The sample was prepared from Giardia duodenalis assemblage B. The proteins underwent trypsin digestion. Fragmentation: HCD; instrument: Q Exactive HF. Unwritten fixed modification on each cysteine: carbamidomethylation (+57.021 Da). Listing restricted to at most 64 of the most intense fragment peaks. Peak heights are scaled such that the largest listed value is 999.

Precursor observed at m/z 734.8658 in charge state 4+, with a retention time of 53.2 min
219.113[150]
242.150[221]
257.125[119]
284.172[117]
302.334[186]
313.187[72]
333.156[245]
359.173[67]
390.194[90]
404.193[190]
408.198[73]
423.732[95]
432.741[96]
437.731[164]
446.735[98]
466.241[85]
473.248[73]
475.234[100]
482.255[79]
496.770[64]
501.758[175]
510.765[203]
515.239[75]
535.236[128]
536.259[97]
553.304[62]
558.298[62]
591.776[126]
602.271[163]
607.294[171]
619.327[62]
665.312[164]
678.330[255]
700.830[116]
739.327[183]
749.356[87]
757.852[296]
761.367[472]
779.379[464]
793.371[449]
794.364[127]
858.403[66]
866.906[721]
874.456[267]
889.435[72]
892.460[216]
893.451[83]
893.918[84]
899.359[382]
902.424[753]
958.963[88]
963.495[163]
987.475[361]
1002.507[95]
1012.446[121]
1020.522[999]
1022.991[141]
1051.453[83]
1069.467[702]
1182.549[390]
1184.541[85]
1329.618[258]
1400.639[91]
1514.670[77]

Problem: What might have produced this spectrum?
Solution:
1. GNVHQAATIAGIAFANAFLGICHSCAHK (99%)

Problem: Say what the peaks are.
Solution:
AF internal	219.113
IAG internal	242.150
ANA internal	257.125
y2	284.172
AGIA internal	313.187
FAN internal	333.156
b8++	390.194
AFAN internal	404.193
b4	408.198
b9-H2O++	437.731
b9++	446.735
b10-H2O++	473.248
b10++	482.255
b11-H2O++	501.758
b11++	510.765
y4	515.239
y9++	535.236
b5	536.259
b12-H2O++	558.298
y10++	591.776
y5	602.271
b6	607.294
y11++	665.312
b7	678.330
y12++	700.830
y6	739.327
y13++	757.852
b8-H2O	761.367
b8	779.379
y14++	793.371
y15++	866.906
b9-H2O	874.456
y25+++	889.435
b9	892.460
y16-NH3++	893.918
y7	899.359
y16++	902.424
y17++	958.963
b10	963.495
y18++	987.475
b11-H2O	1002.507
y8	1012.446
b11	1020.522
y19++	1022.991
y9-H2O	1051.453
y9	1069.467
y10	1182.549
y11	1329.618

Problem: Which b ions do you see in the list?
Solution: b4, b5, b6, b7, b8, b9, b10 and b11.

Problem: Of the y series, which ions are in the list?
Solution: y2, y4, y5, y6, y7, y8, y9, y10, y11, y12, y13, y14, y15, y16, y17, y18, y19 and y25.

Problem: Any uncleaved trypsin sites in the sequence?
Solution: It has none.